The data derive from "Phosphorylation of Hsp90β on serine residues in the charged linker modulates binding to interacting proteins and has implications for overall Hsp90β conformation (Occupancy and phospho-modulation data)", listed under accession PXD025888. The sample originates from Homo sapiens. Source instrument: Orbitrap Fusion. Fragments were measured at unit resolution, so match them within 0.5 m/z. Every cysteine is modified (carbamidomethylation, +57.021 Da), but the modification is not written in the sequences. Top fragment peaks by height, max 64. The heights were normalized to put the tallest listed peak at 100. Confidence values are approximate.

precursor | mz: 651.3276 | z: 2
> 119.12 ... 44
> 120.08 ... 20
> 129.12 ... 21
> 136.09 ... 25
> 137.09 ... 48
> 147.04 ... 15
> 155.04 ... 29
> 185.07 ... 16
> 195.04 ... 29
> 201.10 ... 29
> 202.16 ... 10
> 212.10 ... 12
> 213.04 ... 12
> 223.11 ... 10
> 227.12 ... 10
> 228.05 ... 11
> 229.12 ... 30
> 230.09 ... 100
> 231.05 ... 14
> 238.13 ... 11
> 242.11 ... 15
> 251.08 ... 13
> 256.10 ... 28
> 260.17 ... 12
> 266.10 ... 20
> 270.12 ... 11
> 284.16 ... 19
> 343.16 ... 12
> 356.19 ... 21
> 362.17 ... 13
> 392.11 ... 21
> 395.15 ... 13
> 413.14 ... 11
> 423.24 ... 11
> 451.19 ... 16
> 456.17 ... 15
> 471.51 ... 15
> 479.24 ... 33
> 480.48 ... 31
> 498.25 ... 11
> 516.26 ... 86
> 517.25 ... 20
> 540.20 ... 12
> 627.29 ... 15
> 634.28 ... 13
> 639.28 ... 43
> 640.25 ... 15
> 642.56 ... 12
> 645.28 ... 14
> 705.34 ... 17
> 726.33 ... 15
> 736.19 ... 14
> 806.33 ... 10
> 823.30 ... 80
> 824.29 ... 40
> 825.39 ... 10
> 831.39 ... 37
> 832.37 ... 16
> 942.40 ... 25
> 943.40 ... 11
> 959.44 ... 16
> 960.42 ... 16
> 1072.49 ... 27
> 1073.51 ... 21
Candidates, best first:
1. DLLHPSPEEEK[Label:13C(6)15N(2)] (0.99)
Mass error: +1.2 ppm | Protein match: Small ribosomal subunit protein eS27 (RPS27, P42677) | Residues: 6-16 | Taxon: Homo sapiens | Residues the ladder does not order: D1-L2, P7-E8
Annotated peaks:
* 155.04 = y1
* 284.16 = y2
* 413.14 = y3
* 639.28 = y5
* 726.33 = y6
* 823.30 = y7
* 960.42 = y8
* 1073.51 = y9
* 229.12 = b2
* 479.24 = b4
* 137.09 = y1-H2O
* 266.10 = y2-H2O
* 395.15 = y3-H2O
* 806.33 = y7-NH3
* 942.40 = y8-H2O
* 645.28 = b6-H2O
* 201.10 = a2
* 451.19 = a4
* 642.56 = parent-H2O++
* 640.25 = y5 isotope
* 824.29 = y7 isotope